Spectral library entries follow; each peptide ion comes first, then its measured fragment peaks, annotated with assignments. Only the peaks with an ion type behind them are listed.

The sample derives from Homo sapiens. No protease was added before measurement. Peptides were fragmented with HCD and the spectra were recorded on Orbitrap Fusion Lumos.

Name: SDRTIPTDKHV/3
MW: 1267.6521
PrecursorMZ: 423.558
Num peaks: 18
110.071 667 H immonium
230.611 216 b4++
255.145 759 y2
314.134 116 PTD internal
348.688 457 y6++
359.168 322 b3
383.240 164 y3
432.220 297 a4
442.231 196 PTDK internal
460.215 999 b4
498.265 152 y4
545.304 690 a5
573.299 930 b5
579.287 134 PTDKH internal
599.314 431 y5
678.355 175 y6-H2O
696.369 488 y6
1014.520 161 b9
Est. probability: 99%

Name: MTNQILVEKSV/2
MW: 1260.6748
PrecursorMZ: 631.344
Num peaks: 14
187.107 763 y2-H2O
205.100 444 a2
205.118 316 y2
233.094 392 b2
333.214 684 y3
356.193 267 NQI internal
444.246 293 y4-H2O
462.256 401 y4
475.197 530 b4
561.323 540 y5
588.281 534 b5
674.407 999 y6
787.494 573 y7
1029.592 484 y9
Est. probability: 99%

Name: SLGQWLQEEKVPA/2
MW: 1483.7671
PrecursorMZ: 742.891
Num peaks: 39
159.092 25 W immonium
173.128 198 a2
186.087 30 GQ internal
187.108 999 y2
201.123 113 b2
240.134 31 b3-H2O
258.145 41 b3
286.176 36 y3
357.213 23 EKV internal
369.175 18 b4-NH3
372.166 30 GQW internal
386.203 50 b4
387.152 21 QEE internal
414.271 18 y4
428.229 19 QWL internal
485.250 20 LGQW internal
486.255 49 EEKV internal
500.235 26 LQEE internal
515.245 54 QEEK internal
544.287 29 a5
554.272 29 b5-H2O
555.254 18 b5-NH3
572.282 61 b5
657.373 21 a6
667.357 35 b6-H2O
685.368 55 b6
796.404 21 b7-NH3
800.415 31 y7
813.426 42 b7
924.459 22 b8-H2O
925.447 28 b8-NH3
942.468 54 b8
1053.497 27 b9-H2O
1054.488 31 b9-NH3
1071.507 79 b9
1199.605 84 b10
1270.681 47 a11
1280.662 128 b11-H2O
1298.673 420 b11
Est. probability: 99%

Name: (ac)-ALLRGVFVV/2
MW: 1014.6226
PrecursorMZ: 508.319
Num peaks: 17
118.086 196 y1
120.081 192 F immonium
217.155 119 y2
219.149 66 VF-CO internal
227.138 14 b2
247.144 47 VF internal
340.224 16 b3
496.321 29 b4
553.346 41 b5
624.420 89 a6
652.414 331 b6
676.412 22 y6
771.487 178 a7
789.493 53 y7
799.482 999 b7
870.555 299 a8
898.550 357 b8
Est. probability: 99%